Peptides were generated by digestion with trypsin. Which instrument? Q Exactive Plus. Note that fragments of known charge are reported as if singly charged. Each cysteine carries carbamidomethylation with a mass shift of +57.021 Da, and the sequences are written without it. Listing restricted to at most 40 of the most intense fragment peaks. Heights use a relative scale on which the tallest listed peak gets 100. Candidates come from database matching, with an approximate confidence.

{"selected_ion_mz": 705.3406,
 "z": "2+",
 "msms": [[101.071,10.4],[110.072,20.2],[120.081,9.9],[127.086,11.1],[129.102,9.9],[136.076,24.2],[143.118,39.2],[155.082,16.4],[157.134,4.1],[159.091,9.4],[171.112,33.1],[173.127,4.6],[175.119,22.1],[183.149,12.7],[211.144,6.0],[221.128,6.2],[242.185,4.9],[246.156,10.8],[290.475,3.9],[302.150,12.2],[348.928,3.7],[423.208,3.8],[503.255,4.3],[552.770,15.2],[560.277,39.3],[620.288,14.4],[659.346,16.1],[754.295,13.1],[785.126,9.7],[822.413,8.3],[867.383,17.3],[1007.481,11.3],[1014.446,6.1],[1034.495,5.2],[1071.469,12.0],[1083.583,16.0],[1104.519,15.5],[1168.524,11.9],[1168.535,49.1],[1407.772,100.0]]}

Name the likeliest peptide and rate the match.
1) AVAPGFIDTDM[+15.9949]TR, probability 0.99

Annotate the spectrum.
120.081 (Imm-F), 143.118 (a2), 171.112 (b2), 175.119 (y1), 302.150 (int(PGF)), 423.208 (y3), 620.288 (y11 2+), 754.295 (y6), 867.383 (y7), 1007.481 (y9-CH4SO), 1014.446 (y8), 1071.469 (y9), 1168.535 (y10)

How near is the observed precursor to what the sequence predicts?
Error in ppm: +0.7 (calculated m/z 705.3401).

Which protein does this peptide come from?
3-oxoacyl-[acyl-carrier-protein] reductase FabG (fabG, O54438), residues 181 to 193.

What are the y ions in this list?
y1, y3, y6, y7, y8, y9, y10 and y11.

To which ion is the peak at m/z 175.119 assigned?
The ion at m/z 175.119 is y1, corresponding to the last residue (R), charge 1+.